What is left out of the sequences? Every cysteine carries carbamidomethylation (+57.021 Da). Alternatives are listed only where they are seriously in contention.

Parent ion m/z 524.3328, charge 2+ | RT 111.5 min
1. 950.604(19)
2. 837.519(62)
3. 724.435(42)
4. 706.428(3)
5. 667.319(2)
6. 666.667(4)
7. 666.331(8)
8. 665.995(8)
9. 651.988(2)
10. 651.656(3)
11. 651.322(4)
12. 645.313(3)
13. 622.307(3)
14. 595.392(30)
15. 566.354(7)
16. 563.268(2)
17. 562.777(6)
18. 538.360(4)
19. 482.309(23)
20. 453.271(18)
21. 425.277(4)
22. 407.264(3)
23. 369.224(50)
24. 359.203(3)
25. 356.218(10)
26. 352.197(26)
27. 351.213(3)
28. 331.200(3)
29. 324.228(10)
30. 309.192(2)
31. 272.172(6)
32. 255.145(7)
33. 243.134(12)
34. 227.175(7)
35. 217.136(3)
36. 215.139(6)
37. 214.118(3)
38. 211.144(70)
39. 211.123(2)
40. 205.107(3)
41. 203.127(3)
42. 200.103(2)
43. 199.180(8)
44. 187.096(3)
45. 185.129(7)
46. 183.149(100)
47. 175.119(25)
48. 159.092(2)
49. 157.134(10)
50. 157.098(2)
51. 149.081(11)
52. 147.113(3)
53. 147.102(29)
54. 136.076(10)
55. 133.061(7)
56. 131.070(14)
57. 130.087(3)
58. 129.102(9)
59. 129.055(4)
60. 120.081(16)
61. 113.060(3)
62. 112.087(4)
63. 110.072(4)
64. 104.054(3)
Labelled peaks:
- y1 +R, 175.12
- y2 +P, 272.17
- y3 +P, 369.22
- y4 +I, 482.31
- y5 +L, 595.39
- y6 +E, 724.44
- y7 +L, 837.52
- y8 +L, 950.60
- b2 +PL, 211.14
- b3 +L, 324.23
- b4 +E, 453.27
- b5 +L, 566.35
- y2-NH3, 255.15
- y3-H2O, 351.21
- y3-NH3, 352.20
- y6-H2O, 706.43
- a2, 183.15
- a4, 425.28
- a5, 538.36
- internal-LL-CO, 199.18
- internal-LE-CO, 215.14
- internal-LL, 227.18
- internal-LE, 243.13
- internal-LLE, 356.22
- R-NH3 immonium, 112.09
Match: PLLELIPPR - 0.99
PTMs: none | Molecular formula: C50H86N12O12 | Mass error: +2.1 ppm | Matched intensity: 72% | Residues the ladder does not order: none

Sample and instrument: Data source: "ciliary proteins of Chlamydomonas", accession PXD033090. The biological source of the sample is Chlamydomonas reinhardtii. Sample details: strain: 21gr (CC-1690, mt+); genotype: wild type; material: cilia. Digestion: trypsin. How were the spectra acquired? On Q Exactive HF, using HCD.